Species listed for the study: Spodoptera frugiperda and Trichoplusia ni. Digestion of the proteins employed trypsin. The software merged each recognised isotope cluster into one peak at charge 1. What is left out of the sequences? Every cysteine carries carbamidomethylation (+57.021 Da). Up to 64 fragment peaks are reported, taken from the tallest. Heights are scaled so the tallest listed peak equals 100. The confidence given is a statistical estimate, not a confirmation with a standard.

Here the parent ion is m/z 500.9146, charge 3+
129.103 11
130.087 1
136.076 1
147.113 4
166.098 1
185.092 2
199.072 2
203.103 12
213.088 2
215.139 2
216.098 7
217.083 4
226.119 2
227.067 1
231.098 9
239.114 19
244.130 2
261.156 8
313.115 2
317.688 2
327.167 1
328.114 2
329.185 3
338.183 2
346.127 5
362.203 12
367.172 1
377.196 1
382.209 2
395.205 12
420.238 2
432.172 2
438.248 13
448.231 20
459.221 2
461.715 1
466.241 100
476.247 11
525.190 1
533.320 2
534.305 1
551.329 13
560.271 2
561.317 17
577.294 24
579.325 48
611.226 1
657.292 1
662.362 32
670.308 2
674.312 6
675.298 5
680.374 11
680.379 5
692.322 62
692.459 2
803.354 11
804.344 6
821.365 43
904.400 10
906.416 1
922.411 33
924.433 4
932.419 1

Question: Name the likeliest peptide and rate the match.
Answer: HTVGAITEDTNTNK
Probability: 99%

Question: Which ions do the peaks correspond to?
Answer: 129.103 y1-H2O | 130.087 y1-NH3 | 147.113 y1 | 199.072 int DT-H2O | 203.103 int TE-CO | 213.088 int TE-H2O | 215.139 int IT | 216.098 int TN | 217.083 int DT | 231.098 int TE | 239.114 b2 | 244.130 y2-NH3 | 261.156 y2 | 328.114 int TED-H2O | 329.185 int TVGA | 338.183 b3 | 346.127 int TED | 362.203 y3 | 377.196 b4-H2O | 395.205 b4 | 432.172 int DTNT | 438.248 a5 | 448.231 b5-H2O | 459.221 y4-NH3 | 461.715 y8²⁺ | 466.241 b5 | 476.247 y4 | 551.329 a6 | 560.271 y5-NH3 | 561.317 b6-H2O | 577.294 y5 | 579.325 b6 | 662.362 b7-H2O | 674.312 y6-H2O | 675.298 y6-NH3 | 680.374 b7 | 692.322 y6 | 803.354 y7-H2O | 804.344 y7-NH3 | 821.365 y7 | 904.400 y8-H2O | 922.411 y8

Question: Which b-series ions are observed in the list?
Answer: b2, b3, b4, b5, b6 and b7.

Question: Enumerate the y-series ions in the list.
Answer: y1, y2, y3, y4, y5, y6, y7 and y8.

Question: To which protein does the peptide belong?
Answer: Uncharacterized protein LOC113502566 (LOC113502566, A0A7E5WI07, Trichoplusia ni), residues 103 to 116.